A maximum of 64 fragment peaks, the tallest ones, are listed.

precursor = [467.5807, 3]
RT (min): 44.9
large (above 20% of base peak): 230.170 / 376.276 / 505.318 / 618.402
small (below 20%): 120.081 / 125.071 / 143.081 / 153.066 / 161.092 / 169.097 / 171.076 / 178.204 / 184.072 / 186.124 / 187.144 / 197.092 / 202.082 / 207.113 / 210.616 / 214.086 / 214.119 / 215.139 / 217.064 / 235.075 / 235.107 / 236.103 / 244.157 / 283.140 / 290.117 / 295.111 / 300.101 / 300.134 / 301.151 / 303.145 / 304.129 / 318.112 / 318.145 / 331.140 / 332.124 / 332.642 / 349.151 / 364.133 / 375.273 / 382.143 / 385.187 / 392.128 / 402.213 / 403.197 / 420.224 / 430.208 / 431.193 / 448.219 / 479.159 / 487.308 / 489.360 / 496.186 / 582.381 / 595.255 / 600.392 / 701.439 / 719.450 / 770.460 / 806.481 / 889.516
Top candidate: VNSFM(ox)STLEK(tmt) - 99%
Precursor mass error: -1.2 ppm | Bonds covered: 8 of 9 | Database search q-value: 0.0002 | Taxon: Mus musculus | Order not fixed by the main ion series: V1-N2
Fragment ions: {"immonium F": 120.081, "NS-H2O internal": 184.072, "a2": 186.124, "TL-CO internal": 187.144, "b2-NH3": 197.092, "NS internal": 202.082, "SF-CO internal": 207.113, "b2": 214.119, "TL internal": 215.139, "M(ox)S-H2O internal": 217.064, "whole tag": 230.170, "M(ox)S internal": 235.075, "SF internal": 235.107, "y2-H2O^2+": 244.157, "b3-H2O": 283.140, "FM(ox) internal": 295.111, "b3": 301.151, "NSF-H2O internal": 331.140, "NSF internal": 349.151, "SFM(ox)-H2O internal": 364.133, "y1": 376.276, "SFM(ox) internal": 382.143, "a4": 420.224, "b4-H2O": 430.208, "b4-NH3": 431.193, "b4": 448.219, "y2-H2O": 487.308, "NSFM(ox) internal": 496.186, "y2": 505.318, "b5": 595.255, "y3-H2O": 600.392, "y3": 618.402, "y4-H2O": 701.439, "y4": 719.450, "y5": 806.481, "y6-CH4SO": 889.516}

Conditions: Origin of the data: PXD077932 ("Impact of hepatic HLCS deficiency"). This sample is of Mus musculus origin. Conditions of this sample: run type: fraction series; material: liver; genotype: Hlcs floxed; time: 24 h fasted; tmt mix: eGFP-injected control and iCre-injected Hlcs liver knockout; fraction: 18. Digestion protease: trypsin. Acquisition details: instrument Orbitrap Fusion Lumos, fragmentation HCD.